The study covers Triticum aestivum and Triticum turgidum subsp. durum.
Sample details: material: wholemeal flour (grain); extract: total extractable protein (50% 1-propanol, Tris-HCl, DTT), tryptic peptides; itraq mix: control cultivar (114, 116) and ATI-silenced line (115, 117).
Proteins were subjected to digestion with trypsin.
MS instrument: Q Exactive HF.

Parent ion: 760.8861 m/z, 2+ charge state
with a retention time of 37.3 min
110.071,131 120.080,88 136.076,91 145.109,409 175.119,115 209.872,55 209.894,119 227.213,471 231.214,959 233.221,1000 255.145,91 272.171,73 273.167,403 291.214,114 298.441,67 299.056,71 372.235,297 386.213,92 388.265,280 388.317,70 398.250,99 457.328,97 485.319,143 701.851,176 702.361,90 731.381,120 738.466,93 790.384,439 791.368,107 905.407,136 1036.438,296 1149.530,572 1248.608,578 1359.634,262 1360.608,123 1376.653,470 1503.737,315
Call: [iTRAQ4plex]-QVLMDFQENPR - very high
Mods: an iTRAQ 4-plex tag on the N-terminus | Elemental formula: C63[13C]3H105N18[15N]O20S | Monoisotopic mass: 1519.7575 Da | Precursor mass error: +0.1 ppm | Explained intensity: 43% | Neutral mass: 1519.758 Da | Stretches of unproven order: F6-E8
Ion assignments: {"y1": 175.119, "y2": 272.171, "y3": 386.213, "y6": 790.384, "y7": 905.407, "y8": 1036.438, "y9": 1149.530, "y10": 1248.608, "b1": 273.167, "b2": 372.235, "b3": 485.319, "b5": 731.381, "y2-17": 255.145, "a3": 457.328, "F immonium": 120.080, "cleaved tag": 145.109}